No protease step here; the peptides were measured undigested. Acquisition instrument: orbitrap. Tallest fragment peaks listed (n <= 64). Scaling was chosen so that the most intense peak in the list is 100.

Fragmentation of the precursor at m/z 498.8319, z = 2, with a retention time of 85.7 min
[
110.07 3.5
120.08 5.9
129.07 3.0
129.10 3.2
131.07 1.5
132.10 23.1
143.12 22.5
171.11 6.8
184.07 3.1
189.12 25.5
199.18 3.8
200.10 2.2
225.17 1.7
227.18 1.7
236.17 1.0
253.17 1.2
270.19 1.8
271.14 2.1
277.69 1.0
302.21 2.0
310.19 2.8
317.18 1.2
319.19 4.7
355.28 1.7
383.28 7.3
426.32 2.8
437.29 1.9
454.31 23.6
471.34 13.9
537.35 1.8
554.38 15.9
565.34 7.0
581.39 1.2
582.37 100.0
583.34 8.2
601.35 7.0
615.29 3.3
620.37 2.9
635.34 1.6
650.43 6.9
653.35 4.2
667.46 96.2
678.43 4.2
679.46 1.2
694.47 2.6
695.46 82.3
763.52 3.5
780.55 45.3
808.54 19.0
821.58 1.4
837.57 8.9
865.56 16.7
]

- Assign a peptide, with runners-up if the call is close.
  RLLAQLLGL (prob. 0.99)

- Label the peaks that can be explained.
  582.37 (b5) | 667.46 (a6) | 695.46 (b6) | 780.55 (a7) | 189.12 (y2) | 454.31 (b4) | 132.10 (y1) | 808.54 (b7) | 865.56 (b8) | 554.38 (a5) | 837.57 (a8) | 383.28 (b3) | 565.34 (b5-NH3) | 171.11 (y2-H2O) | 678.43 (b6-NH3) | 199.18 (int. LL-CO) | 426.32 (a4) | 200.10 (int. AQ) | 302.21 (y3) | 437.29 (b4-NH3) | 270.19 (b2) | 227.18 (int. LL) | 355.28 (a3) | 253.17 (b2-NH3)